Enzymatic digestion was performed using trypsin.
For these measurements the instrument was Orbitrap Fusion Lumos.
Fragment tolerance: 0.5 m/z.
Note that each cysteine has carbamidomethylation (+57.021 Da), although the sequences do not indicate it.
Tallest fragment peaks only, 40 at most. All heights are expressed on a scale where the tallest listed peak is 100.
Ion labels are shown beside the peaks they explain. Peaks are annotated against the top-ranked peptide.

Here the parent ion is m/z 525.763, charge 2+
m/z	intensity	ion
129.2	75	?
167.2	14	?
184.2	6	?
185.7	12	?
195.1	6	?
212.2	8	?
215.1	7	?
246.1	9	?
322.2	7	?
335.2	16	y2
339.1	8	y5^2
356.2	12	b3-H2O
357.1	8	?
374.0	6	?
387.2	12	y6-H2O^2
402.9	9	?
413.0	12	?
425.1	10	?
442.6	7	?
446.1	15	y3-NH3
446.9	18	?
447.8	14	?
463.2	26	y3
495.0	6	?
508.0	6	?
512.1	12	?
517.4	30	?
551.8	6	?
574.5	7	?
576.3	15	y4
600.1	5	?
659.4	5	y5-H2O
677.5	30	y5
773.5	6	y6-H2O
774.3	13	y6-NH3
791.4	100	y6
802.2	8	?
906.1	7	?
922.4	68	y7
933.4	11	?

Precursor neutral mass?
First m/z − 1.00728, then × 2: 1049.511 Da.

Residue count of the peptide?
Residue count: 8.

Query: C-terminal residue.
Arginine, written R.

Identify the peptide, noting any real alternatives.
{"KMNTIQCR": 0.99}

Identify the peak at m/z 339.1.
The annotation at m/z 339.1 is y5^2, which stands for the last 5 residues (TIQCR), charge 2+.